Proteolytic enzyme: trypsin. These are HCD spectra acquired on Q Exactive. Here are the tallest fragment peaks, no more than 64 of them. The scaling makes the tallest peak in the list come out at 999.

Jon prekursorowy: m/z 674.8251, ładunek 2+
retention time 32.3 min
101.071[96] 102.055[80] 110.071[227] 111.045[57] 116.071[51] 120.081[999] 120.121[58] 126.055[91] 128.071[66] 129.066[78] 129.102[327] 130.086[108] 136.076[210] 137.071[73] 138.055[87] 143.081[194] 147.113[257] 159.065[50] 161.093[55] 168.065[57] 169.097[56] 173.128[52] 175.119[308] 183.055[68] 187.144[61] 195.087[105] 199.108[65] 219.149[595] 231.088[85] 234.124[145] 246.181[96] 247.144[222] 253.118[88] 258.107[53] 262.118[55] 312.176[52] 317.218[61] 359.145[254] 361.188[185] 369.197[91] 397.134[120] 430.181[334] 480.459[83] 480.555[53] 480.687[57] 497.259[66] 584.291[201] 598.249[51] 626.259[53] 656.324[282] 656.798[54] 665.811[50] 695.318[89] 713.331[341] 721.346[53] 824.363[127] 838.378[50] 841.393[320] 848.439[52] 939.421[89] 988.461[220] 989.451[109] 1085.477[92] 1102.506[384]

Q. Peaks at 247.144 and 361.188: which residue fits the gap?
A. The peaks are 114.044 apart, matching asparagine (N) with residue mass 114.043.

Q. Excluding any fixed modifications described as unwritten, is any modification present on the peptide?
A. No modifications to list.

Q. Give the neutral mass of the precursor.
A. Computed: 1347.636 Da. Method: (m/z − 1.00728) × 2.

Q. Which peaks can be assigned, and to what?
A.
y1 +R: 175.119
y2 +H: 312.176
y3 +G: 369.197
y4 +Q: 497.259
y5 +S: 584.291
y6 +E: 713.331
y7 +Q: 841.393
y8 +F: 988.461
y9 +N: 1102.506
b2 +FV: 247.144
b3 +N: 361.188
y6-H2O: 695.318
y7-NH3: 824.363
y9-NH3: 1085.477
a2: 219.149
p-H2O²⁺: 665.811
internal GH: 195.087
internal NF-CO: 234.124
internal QE: 258.107
internal NF: 262.118
immonium Q: 101.071
immonium E: 102.055
immonium H: 110.071
immonium F: 120.081

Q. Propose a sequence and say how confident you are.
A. FVNFQESQGHR (99%)

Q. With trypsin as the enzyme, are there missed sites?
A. Missed sites: 0.

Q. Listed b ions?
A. b2 and b3.

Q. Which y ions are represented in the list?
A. y1, y2, y3, y4, y5, y6, y7, y8 and y9.

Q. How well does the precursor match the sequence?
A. Error +2.7 ppm vs. calculated m/z 674.8233.